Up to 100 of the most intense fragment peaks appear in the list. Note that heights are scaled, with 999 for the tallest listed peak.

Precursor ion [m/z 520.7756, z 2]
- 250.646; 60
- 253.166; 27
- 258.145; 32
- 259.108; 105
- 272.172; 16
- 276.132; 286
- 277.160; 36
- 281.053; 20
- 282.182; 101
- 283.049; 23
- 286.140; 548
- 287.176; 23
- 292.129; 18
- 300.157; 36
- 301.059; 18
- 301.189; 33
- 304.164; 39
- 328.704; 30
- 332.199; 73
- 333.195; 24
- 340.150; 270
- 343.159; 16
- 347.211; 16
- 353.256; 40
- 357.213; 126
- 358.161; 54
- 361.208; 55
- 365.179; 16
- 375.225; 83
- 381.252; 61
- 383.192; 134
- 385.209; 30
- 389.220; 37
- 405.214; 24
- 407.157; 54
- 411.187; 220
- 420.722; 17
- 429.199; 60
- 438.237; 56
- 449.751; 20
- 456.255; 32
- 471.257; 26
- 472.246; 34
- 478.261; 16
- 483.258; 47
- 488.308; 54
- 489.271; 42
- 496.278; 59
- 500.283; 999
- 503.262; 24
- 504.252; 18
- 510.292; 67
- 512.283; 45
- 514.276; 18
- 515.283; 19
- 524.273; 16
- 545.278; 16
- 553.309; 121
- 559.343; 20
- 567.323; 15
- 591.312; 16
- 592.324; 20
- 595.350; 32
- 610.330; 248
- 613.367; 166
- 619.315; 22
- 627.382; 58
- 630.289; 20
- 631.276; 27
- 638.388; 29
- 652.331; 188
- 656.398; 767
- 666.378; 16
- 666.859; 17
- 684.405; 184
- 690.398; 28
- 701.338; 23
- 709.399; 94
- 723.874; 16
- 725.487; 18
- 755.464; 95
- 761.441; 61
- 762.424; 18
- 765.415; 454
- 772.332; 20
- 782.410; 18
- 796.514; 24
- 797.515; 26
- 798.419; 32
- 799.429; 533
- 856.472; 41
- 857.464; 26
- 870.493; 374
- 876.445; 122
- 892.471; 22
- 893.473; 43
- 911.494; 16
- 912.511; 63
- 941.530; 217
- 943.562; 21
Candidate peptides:
1) FQLYQDVK [0.99]
PTMs: none
Molecular formula: C49H73N11O14
Bonds covered: 5 of 7
Protein match: Uncharacterized protein (MXAN_2454, Q1D9J9)
Taxon: Myxococcus xanthus
Stretches of unproven order: D6-K8
Peaks accounted for:
ion	m/z
y3	361.208
y4	489.271
y5	652.331
y6	765.415
y7	893.473
b2	276.132
b3	389.220
y4-H2O	471.257
y4-NH3	472.246
y7-NH3	876.445
y7-H2O 2+	438.237
b2-NH3	259.108

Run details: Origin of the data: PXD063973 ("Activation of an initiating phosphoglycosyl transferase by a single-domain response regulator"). Source species: Myxococcus xanthus DK 1622. Sample conditions: strain: DK1622 background; material: cells. Digestion: trypsin. Instrument = Orbitrap Exploris 480; fragmentation = HCD.